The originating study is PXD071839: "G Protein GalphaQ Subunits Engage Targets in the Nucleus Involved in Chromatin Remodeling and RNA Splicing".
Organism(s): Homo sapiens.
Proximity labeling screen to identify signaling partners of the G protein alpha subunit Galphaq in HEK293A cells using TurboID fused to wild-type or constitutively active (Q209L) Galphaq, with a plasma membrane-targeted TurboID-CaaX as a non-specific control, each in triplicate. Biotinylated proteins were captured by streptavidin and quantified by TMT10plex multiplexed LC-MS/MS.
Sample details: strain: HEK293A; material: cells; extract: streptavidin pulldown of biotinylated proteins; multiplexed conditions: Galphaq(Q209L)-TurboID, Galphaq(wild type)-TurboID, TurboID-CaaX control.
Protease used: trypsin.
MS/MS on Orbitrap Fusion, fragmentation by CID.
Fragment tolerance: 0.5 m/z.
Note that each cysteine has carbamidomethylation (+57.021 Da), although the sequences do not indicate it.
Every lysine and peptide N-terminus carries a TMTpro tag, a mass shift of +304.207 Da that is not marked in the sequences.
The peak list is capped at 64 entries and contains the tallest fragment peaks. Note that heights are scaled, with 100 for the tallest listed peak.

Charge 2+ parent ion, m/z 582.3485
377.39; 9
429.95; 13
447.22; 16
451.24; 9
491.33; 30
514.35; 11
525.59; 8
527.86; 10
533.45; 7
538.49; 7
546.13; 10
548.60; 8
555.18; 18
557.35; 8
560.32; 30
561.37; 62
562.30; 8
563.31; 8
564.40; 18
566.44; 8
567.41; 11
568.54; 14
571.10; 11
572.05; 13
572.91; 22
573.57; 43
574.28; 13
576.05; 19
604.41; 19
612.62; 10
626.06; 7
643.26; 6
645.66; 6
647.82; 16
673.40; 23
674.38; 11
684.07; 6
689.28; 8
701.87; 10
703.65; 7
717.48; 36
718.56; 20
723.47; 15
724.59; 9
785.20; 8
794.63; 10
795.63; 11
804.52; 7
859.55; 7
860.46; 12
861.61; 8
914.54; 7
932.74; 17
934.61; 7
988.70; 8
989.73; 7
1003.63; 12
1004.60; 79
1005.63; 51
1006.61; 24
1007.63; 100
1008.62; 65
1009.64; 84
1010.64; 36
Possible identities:
1. WLISQGR (secure, 99%)
Elemental formula: C47[13C]7H87N13[15N]2O13
Calculated monoisotopic mass: 1162.6783 Da
Matched intensity: 20%
Cleavages seen: 4 of 6
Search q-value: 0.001
From protein: Organic cation/carnitine transporter 2 (SLC22A5, O76082)
Position in protein: 283-289
Organism: Homo sapiens
Precursor neutral mass: 1162.682 Da
Residues the ladder does not order: Q5-R7
Labelled peaks:
377.39; 9 <unknown>
429.95; 13 <unknown>
447.22; 16 <y4>
451.24; 9 <unknown>
491.33; 30 <b1>
514.35; 11 <unknown>
525.59; 8 <unknown>
527.86; 10 <unknown>
533.45; 7 <unknown>
538.49; 7 <unknown>
546.13; 10 <unknown>
548.60; 8 <unknown>
555.18; 18 <unknown>
557.35; 8 <unknown>
560.32; 30 <y5>
561.37; 62 <unknown>
562.30; 8 <unknown>
563.31; 8 <unknown>
564.40; 18 <unknown>
566.44; 8 <unknown>
567.41; 11 <unknown>
568.54; 14 <unknown>
571.10; 11 <unknown>
572.05; 13 <unknown>
572.91; 22 <unknown>
573.57; 43 <precursor-H2O^2>
574.28; 13 <unknown>
576.05; 19 <unknown>
604.41; 19 <b2>
612.62; 10 <unknown>
626.06; 7 <unknown>
643.26; 6 <unknown>
645.66; 6 <unknown>
647.82; 16 <unknown>
673.40; 23 <y6>
674.38; 11 <y6 M+1>
684.07; 6 <unknown>
689.28; 8 <unknown>
701.87; 10 <unknown>
703.65; 7 <unknown>
717.48; 36 <b3>
718.56; 20 <b3 M+1>
723.47; 15 <unknown>
724.59; 9 <unknown>
785.20; 8 <unknown>
794.63; 10 <unknown>
795.63; 11 <unknown>
804.52; 7 <b4>
859.55; 7 <unknown>
860.46; 12 <unknown>
861.61; 8 <unknown>
914.54; 7 <b5-H2O>
932.74; 17 <unknown>
934.61; 7 <unknown>
988.70; 8 <unknown>
989.73; 7 <unknown>
1003.63; 12 <unknown>
1004.60; 79 <unknown>
1005.63; 51 <unknown>
1006.61; 24 <unknown>
1007.63; 100 <unknown>
1008.62; 65 <unknown>
1009.64; 84 <unknown>
1010.64; 36 <unknown>